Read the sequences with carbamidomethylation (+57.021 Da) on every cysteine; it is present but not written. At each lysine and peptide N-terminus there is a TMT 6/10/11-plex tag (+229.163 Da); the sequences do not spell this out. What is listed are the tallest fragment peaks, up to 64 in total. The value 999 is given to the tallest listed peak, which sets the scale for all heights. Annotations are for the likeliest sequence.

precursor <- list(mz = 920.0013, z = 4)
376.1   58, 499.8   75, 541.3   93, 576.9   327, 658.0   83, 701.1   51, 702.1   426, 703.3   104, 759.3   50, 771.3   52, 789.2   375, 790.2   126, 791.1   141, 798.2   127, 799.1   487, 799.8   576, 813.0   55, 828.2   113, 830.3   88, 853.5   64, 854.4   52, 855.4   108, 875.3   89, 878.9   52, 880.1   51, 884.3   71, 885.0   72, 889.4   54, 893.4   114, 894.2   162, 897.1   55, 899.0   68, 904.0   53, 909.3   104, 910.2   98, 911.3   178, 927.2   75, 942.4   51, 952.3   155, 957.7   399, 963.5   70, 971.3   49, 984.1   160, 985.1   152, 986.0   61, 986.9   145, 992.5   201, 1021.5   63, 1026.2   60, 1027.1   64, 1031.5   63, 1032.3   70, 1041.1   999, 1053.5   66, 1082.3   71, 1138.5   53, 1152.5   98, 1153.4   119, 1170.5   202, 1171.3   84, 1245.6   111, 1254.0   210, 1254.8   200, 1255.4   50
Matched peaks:
376.1: y1
702.1: y4
703.3: y4 isotope
789.2: y5
790.2: y5 isotope
884.3: y14++
889.4: b16-H2O++
952.3: y6
984.1: b18++
1031.5: b19-H2O++
1041.1: b19++ or y17++
1053.5: y7
1138.5: b21++
1152.5: b10-H2O
1170.5: b10
1171.3: b10 isotope
1254.0: y21++
Call: EVTVLGVATAPTQVLSNGIPVSNFTYSPDNK 99%
Theoretical neutral mass: 3675.9765 Da
Precursor mass error: -0.1 ppm
Bonds covered: 9 of 30
From protein: Lysosomal alpha-glucosidase (Gaa, P70699)
Position in protein: 904-934
Measured neutral mass: 3675.976 Da

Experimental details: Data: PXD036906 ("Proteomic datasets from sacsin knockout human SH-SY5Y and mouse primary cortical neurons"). The specimen is from Mus musculus. Cleaved with trypsin. Note that fragmentation was by CID. Fragments were measured at unit resolution, so match them within 0.5 m/z.